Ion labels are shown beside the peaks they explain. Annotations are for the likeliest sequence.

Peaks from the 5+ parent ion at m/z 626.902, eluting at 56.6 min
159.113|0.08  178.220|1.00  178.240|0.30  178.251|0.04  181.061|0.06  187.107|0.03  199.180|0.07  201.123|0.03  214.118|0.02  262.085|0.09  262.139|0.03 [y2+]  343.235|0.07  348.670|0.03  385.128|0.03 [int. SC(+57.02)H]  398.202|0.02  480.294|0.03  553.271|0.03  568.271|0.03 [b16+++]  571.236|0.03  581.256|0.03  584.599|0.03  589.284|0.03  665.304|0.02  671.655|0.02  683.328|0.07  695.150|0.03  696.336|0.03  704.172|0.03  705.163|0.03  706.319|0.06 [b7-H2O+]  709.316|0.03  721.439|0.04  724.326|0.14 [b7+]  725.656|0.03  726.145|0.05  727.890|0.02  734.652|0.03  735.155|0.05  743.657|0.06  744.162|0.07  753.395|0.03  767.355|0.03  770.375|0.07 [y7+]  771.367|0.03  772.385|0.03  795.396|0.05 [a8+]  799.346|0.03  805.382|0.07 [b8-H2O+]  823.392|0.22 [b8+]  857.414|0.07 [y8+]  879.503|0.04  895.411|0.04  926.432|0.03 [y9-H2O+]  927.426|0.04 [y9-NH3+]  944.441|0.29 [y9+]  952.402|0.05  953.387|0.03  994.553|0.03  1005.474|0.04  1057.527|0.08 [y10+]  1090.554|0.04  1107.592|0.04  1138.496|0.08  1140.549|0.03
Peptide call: LEGHTDAVISVSC(+57.02)HPVQNEISSSGNHLDK, high
Chemical formula: C130H208N40O48S | Share of listed intensity explained: 27% | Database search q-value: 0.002 | Stretches of unproven order: L1-A7, I9-V16, Q17-E19, S23-L27, D28-K29

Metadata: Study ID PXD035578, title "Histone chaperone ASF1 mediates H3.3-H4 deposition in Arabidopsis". Organism of origin: Arabidopsis thaliana. The study asks whether the Arabidopsis histone chaperone ASF1 works with the HIRA (H3.3) or CAF-1 (H3.1) deposition pathway. Immunoprecipitation-mass spectrometry of tagged ASF1A and ASF1B from inflorescences identified interacting proteins, alongside genetic, chromatin and transcriptomic analyses of asf1 mutants. Conditions of this sample: strain: Col-0; method: IP-MS, 140 min gradient, Orbitrap. Protein cleavage by trypsin. Tandem mass spectra were obtained by HCD.